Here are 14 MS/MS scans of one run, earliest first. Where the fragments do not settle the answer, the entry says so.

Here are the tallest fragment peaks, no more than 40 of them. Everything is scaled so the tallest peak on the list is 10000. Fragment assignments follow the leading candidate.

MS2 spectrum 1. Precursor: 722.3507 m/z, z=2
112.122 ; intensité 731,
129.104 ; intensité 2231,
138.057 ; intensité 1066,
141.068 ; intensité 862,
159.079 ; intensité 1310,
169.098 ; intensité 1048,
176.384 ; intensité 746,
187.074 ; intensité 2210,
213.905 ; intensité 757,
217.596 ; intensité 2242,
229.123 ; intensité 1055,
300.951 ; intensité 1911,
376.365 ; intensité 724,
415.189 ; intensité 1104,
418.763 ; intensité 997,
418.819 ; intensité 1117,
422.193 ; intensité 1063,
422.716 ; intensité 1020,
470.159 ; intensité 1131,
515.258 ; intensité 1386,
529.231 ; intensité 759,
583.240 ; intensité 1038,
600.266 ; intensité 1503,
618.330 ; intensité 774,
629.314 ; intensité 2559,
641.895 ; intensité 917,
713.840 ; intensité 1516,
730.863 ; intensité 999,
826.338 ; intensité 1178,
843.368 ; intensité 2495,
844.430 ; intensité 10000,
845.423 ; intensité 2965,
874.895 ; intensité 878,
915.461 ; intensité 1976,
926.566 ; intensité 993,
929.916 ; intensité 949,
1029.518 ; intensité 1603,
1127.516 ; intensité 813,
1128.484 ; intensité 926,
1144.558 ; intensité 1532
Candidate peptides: unidentified

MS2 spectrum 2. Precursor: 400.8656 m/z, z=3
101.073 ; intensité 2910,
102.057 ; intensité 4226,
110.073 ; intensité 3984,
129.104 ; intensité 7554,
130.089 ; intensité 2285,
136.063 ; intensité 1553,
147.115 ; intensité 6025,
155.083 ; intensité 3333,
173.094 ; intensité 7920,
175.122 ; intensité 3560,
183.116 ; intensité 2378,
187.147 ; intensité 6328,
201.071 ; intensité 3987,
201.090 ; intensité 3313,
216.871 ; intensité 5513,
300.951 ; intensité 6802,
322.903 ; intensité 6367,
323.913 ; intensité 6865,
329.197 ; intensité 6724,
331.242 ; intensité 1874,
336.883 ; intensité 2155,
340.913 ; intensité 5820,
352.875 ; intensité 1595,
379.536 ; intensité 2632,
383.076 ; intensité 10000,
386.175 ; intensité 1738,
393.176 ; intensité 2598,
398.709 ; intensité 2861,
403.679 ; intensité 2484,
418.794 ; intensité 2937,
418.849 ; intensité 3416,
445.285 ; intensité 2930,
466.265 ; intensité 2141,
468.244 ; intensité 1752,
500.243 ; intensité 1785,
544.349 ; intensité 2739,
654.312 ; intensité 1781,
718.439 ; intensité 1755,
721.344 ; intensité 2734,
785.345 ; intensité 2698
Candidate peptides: no peptide assigned

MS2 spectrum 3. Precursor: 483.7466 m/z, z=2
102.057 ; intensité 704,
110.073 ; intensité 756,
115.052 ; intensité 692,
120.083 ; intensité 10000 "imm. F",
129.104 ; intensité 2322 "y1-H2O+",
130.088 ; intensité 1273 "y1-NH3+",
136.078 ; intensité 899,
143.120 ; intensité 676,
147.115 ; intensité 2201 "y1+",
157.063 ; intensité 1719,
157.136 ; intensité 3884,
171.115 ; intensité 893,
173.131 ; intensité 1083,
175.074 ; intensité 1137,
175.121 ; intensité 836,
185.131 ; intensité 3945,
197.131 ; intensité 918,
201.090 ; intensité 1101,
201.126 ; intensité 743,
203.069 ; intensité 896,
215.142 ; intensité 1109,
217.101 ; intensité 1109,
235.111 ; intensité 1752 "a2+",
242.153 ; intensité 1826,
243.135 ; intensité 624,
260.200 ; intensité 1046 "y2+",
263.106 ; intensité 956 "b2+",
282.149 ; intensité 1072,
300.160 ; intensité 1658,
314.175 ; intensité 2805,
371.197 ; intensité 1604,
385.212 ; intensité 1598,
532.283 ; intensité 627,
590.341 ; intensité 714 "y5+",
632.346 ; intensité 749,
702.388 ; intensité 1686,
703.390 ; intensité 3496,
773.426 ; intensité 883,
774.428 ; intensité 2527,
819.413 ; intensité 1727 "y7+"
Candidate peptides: {"FDNGC[Carbamidomethyl]ILK": "85%", "anything else": "15%"}
Mods: carbamidomethylation on C5
Formula: C42H67N11O13S
Error: +15.1 ppm

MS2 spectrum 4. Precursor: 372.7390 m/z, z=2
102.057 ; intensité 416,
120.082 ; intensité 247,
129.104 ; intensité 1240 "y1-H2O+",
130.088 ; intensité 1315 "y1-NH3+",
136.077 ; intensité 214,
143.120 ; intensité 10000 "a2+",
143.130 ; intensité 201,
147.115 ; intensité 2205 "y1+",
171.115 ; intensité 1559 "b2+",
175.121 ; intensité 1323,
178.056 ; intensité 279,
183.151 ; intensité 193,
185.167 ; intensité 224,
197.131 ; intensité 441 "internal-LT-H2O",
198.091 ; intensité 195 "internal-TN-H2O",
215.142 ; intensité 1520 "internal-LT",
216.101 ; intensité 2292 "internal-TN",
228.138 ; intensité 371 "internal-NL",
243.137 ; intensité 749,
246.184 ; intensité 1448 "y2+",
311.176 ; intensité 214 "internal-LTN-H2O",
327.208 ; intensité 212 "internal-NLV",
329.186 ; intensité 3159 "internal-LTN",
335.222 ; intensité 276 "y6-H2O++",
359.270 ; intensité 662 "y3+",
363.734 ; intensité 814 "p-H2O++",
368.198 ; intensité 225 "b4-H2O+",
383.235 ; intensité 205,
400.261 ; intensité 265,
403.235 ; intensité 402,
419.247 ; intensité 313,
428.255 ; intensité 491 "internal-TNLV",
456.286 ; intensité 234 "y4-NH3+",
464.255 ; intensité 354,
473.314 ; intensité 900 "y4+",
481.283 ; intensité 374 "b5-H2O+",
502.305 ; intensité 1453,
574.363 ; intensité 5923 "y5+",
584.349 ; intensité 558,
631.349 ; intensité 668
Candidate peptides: {"GLTNLVK": "90%"}
Mods: none
Formula: C33H61N9O10
Error: +12.5 ppm
Source protein: Formamidopyrimidine-DNA glycosylase (mutM, A0A7Z8CY35)
Taxon: Carnobacterium divergens

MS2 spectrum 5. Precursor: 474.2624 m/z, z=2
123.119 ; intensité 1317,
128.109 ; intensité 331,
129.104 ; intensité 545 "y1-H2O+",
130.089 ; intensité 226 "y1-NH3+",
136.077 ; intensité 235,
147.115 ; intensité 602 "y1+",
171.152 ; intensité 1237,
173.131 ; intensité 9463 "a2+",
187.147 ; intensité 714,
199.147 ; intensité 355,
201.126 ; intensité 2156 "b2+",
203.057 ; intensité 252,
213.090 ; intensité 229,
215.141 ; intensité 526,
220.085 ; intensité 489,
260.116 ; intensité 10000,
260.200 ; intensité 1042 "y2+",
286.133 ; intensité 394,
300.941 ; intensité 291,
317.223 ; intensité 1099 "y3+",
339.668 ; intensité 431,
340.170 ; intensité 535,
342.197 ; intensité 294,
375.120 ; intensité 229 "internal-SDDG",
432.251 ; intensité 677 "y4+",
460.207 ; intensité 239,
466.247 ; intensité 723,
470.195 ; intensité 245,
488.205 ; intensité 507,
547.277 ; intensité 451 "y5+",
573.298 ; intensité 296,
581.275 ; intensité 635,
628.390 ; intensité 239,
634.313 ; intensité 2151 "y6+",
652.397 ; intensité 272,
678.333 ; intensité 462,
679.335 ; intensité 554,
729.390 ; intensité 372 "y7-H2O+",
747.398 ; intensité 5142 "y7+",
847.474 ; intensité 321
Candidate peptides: {"SILSDDGLK": "99%"}
Mods: none
Formula: C40H70N10O16
Error: +13.8 ppm
Source protein: Alpha/beta hydrolase (CKN69_12070, A0A5F0MCP8)
Taxon: Carnobacterium divergens

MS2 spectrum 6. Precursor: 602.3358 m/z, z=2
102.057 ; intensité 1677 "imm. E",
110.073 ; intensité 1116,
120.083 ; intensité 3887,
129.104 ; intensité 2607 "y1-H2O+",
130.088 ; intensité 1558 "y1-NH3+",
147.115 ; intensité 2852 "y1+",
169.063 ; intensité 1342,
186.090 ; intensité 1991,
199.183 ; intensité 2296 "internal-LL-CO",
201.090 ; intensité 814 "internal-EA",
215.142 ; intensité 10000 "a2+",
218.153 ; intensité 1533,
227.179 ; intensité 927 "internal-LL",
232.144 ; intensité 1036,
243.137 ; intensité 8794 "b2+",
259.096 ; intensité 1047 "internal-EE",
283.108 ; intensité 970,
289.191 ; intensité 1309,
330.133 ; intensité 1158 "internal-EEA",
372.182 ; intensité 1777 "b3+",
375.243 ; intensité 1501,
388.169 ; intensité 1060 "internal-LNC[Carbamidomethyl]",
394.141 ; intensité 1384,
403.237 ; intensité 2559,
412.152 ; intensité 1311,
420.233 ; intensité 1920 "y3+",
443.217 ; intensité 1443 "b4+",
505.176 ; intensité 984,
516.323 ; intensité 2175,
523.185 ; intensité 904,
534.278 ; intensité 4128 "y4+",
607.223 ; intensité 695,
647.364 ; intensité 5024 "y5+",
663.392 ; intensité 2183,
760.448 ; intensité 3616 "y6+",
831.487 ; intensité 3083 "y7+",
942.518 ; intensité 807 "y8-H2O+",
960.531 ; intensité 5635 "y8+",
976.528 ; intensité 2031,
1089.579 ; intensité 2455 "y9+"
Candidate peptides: {"IEEALLNC[Carbamidomethyl]LK as its M+1 isotope": "90%"}
Mods: carbamidomethylation on C8
Formula: C52H91N13O17S

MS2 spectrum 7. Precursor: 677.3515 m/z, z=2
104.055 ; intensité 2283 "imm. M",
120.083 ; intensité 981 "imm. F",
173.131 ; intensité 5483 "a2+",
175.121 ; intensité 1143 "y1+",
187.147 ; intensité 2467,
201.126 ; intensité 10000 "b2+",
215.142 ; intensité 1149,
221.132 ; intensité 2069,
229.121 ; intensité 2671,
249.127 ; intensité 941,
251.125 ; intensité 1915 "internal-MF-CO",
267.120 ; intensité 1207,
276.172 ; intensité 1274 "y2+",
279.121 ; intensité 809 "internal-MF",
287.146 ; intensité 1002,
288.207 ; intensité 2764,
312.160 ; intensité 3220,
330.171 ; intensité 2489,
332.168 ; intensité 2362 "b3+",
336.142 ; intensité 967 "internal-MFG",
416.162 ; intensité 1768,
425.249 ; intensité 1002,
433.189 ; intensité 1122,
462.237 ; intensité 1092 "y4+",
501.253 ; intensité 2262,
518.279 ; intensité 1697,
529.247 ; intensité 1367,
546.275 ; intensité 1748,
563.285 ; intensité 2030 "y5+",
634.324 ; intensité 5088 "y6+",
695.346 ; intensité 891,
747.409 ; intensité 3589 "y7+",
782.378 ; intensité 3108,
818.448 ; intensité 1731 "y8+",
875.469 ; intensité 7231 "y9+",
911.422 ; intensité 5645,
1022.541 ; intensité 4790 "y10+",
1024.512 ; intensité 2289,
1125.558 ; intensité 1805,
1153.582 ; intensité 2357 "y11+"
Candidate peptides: {"SIMFGAIATGETR": "90%"}
Mods: none
Formula: C58H96N16O19S
Error: +9.3 ppm
Source protein: 3-phosphoshikimate 1-carboxyvinyltransferase (aroA, A0AAW8R6I9)
Taxon: Carnobacterium divergens
Another precursor seems to contribute: DLTIESYEDLR/2 at m/z 677.34, with 229.121 b2+, 288.207 y2+, 330.171 b3+, 695.346 y5+, 782.378 y6+, 911.422 y7+, 1024.512 y8+, 1125.558 y9+

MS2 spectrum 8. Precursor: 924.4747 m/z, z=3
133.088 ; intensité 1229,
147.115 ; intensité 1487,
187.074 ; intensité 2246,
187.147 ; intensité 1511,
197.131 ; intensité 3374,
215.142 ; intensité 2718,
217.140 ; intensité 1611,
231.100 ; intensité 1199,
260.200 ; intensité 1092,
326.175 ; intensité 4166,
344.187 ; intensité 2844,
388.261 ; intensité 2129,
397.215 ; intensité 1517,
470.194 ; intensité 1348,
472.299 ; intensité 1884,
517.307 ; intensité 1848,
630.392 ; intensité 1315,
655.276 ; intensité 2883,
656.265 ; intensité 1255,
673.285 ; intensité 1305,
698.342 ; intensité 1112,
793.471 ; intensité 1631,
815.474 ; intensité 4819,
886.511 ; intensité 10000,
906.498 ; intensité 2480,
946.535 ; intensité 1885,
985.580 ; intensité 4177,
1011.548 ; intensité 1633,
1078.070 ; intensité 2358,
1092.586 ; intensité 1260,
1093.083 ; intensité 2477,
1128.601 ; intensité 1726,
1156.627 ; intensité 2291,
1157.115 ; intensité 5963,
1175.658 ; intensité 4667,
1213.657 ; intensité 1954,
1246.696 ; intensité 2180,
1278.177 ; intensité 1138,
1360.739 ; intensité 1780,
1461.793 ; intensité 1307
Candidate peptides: no reliable match

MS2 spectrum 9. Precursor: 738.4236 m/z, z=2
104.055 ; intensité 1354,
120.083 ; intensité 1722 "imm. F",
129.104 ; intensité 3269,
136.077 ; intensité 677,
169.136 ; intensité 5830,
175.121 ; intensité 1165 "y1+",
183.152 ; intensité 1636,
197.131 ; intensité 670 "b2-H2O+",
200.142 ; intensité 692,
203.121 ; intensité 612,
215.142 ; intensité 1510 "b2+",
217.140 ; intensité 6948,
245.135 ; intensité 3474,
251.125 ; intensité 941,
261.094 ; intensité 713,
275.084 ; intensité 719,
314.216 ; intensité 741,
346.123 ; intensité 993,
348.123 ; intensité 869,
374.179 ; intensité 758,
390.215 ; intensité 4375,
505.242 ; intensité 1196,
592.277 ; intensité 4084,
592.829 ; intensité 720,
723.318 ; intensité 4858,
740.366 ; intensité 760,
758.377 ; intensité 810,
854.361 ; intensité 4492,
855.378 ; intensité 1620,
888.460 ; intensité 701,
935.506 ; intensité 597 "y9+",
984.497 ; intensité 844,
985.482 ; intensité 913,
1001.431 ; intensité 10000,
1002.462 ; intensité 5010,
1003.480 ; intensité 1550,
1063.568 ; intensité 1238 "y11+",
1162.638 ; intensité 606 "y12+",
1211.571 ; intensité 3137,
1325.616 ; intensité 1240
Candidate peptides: {"TLVVGAGEGGSIFLR": "85%", "anything else": "15%"}
Mods: none
Formula: C66H110N18O20
Error: +12.4 ppm
Another precursor seems to contribute: LMESLDAKNPIFMMSDSGAR/3 at m/z 738.36, with 245.135 b2+, 374.179 b3+, 390.215 y4+, 505.242 y5+, 592.277 y6+, 723.318 y7+, 854.361 y8+, 888.460 b8+, 1001.431 y9+, 1211.571 y11+, 1325.616 y12+

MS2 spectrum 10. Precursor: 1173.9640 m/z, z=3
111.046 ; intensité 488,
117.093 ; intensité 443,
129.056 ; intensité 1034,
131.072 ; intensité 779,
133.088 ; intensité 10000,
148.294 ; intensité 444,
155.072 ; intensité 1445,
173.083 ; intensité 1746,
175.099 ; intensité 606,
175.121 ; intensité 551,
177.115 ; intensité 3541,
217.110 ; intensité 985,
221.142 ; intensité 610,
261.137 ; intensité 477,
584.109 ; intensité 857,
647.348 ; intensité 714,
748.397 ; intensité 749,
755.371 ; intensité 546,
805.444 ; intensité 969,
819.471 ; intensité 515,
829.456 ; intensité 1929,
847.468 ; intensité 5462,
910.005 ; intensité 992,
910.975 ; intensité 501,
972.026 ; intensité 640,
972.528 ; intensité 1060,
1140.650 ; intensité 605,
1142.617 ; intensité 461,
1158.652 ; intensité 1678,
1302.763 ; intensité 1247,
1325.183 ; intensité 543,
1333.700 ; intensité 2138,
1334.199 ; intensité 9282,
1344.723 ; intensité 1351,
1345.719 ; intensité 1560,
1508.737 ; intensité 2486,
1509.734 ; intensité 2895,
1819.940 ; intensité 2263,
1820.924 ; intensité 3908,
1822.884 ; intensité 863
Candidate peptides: no confident match

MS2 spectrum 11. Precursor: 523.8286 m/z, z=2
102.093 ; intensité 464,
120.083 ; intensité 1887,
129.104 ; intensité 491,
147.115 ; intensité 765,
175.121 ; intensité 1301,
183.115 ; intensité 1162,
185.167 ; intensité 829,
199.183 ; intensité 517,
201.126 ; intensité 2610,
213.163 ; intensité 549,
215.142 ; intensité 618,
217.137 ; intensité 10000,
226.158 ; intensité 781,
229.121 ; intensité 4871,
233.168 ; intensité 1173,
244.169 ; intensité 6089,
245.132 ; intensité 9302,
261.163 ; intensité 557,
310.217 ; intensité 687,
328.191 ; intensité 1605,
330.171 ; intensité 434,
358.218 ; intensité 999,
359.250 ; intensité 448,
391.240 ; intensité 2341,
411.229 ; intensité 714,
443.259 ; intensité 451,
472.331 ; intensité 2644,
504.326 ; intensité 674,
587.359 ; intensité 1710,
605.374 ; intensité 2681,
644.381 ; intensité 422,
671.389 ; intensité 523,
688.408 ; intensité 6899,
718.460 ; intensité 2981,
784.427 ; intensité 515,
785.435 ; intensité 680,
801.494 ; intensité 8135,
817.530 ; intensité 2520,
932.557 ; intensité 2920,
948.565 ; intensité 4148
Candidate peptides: no peptide assigned

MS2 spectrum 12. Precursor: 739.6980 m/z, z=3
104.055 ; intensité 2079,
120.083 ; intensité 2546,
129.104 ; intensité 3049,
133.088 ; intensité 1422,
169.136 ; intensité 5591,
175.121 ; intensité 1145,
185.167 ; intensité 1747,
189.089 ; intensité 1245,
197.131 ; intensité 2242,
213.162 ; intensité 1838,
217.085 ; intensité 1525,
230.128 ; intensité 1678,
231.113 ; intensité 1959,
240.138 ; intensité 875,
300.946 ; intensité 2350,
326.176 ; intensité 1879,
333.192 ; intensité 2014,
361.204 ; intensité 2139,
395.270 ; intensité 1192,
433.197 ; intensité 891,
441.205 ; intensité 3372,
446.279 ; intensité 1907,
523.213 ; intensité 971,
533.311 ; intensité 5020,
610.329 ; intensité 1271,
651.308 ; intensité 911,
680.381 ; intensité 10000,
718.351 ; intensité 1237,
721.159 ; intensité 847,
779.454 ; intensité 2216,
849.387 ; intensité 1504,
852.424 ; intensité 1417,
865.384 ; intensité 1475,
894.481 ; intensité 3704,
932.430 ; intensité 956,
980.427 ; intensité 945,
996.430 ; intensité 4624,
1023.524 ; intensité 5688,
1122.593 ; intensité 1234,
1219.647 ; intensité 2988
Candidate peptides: unassigned

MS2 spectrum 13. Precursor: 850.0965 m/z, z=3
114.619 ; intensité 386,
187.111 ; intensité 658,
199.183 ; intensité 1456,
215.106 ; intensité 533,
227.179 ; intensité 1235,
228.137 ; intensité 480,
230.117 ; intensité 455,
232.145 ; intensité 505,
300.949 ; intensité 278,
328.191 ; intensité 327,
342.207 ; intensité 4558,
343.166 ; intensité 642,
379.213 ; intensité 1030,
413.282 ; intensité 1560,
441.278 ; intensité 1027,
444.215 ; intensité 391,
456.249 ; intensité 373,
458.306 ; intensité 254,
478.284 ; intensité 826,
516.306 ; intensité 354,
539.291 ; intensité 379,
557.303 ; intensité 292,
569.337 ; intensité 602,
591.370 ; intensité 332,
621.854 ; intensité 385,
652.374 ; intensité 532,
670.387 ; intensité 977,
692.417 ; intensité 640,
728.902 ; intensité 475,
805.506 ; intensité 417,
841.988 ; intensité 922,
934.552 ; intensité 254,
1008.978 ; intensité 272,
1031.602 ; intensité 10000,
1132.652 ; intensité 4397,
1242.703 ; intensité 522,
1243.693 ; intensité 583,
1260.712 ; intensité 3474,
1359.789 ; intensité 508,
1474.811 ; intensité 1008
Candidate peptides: no peptide assigned

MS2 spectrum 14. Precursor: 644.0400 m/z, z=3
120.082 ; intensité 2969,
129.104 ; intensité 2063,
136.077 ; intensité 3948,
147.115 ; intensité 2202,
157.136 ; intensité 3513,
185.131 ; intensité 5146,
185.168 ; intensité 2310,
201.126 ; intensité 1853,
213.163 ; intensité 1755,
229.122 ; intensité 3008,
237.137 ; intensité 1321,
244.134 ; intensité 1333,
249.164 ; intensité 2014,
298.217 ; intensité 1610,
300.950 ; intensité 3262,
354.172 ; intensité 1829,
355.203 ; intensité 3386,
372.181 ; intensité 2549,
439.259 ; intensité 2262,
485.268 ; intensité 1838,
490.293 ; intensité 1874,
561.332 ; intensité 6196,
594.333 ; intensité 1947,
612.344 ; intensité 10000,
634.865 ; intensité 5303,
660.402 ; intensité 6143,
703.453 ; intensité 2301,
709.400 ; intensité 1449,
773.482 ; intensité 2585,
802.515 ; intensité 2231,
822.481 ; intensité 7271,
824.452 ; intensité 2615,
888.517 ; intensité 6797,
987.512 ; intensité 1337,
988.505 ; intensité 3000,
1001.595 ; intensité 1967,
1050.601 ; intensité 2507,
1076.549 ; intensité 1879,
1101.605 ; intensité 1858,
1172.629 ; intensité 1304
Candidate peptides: not identified

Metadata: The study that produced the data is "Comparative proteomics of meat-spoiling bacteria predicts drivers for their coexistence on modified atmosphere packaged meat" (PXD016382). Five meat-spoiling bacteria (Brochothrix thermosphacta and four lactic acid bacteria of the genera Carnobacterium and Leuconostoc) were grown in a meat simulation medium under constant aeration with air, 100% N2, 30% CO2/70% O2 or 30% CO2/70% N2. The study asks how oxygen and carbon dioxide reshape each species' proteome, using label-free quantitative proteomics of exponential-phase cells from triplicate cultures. Sample conditions: material: bacterial cells; medium: meat simulation medium; time: exponential growth phase. Proteolysis was carried out with trypsin. Run on Q Exactive HF-X, fragmented with HCD.